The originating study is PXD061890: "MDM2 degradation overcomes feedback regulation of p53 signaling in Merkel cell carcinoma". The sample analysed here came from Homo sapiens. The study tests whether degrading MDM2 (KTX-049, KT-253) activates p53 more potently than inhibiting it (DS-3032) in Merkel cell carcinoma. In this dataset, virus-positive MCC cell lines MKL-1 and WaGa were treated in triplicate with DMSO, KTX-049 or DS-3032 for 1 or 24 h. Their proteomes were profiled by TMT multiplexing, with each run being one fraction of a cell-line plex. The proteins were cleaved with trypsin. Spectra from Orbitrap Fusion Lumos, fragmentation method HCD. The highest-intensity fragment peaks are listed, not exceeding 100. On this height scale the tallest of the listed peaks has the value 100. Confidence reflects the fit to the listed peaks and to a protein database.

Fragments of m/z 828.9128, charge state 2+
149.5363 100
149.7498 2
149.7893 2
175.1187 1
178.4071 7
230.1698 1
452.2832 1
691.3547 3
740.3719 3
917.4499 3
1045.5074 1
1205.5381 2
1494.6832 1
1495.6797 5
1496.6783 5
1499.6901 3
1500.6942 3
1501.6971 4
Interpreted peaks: 175.1187 is y1; 452.2832 is b1; 691.3547 is y6; 740.3719 is b3; 917.4499 is y8; 1045.5074 is y9; 1205.5381 is y10
Best candidate: [TMTpro]-FC[Carbamidomethyl]QPEGC[Carbamidomethyl]LSVR
Confidence: good, 90%
Modified residues: a TMTpro tag on the N-terminus, carbamidomethylation on C2 and carbamidomethylation on C7
Molecular formula: C64[13C]7H114N18[15N]2O21S2
Calculated mass: 1655.8084 Da
Mass error: +1.6 ppm
Explained intensity: 10%
Organism: Homo sapiens
Neutral mass: 1655.811 Da